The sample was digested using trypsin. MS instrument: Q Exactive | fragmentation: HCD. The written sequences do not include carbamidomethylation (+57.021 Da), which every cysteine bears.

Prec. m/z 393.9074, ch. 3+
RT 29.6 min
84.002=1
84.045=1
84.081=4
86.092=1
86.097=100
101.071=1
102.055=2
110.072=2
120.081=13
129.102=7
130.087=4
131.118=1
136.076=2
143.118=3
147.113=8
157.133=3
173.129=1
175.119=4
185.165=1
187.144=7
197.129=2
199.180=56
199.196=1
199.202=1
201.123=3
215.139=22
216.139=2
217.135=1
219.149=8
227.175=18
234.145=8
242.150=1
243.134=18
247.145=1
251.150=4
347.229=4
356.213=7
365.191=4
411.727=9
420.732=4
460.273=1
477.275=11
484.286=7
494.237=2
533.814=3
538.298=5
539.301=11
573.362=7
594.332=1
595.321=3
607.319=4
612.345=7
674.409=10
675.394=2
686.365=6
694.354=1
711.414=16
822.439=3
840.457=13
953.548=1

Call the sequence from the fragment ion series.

Precursor neutral mass is 1178.700 Da (m/z 393.9074, charge state 3+).

y ions read from the C-terminal end; the starting point is water plus a proton (19.018):
y1 147.113: +128.095 = K
y2 234.145: +87.032 = S
y3 347.229: +113.084 = L/I
y4 484.286: +137.057 = H
y5 612.345: +128.059 = Q
y6 711.414: +99.069 = V
y7 840.457: +129.043 = maybe E
y8 953.548: +113.091 = L/I
Difference between MH+ and the last y ion: 226.16 = maybe L/I + L/I

Together the steps give [226.16 Da]L[129.043 Da]VQHLSK, with each open stretch written as its mass. L stands for leucine or isoleucine, which have the same mass.

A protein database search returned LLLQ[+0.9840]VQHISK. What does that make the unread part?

226.16: LL, 226.168 by calculation
129.043: Q[+0.9840], 129.043 by calculation
Its calculated mass is 1178.702 Da, and the precursor gives 1178.700.

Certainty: 99%
Peak annotations:
84.045 → imm(Q-NH3)
84.081 → imm(K-NH3)
86.097 → imm(L/I)
101.071 → imm(Q)
110.072 → imm(H)
129.102 → y1-H2O
130.087 → y1-NH3
147.113 → y1
173.129 → int(IS-CO)
199.180 → a2
201.123 → int(IS)
215.139 → int(LQ[+0.9840]-CO)
227.175 → b2
234.145 → y2
243.134 → int(LQ[+0.9840])
251.150 → int(HI)
347.229 → y3
356.213 → y6²⁺
365.191 → int(VQH)
411.727 → y7-H2O²⁺
420.732 → y7²⁺
477.275 → y8²⁺
484.286 → y4
494.237 → int(Q[+0.9840]VQH)
533.814 → y9²⁺
594.332 → y5-H2O
595.321 → y5-NH3
612.345 → y5
711.414 → y6
822.439 → y7-H2O
840.457 → y7
953.548 → y8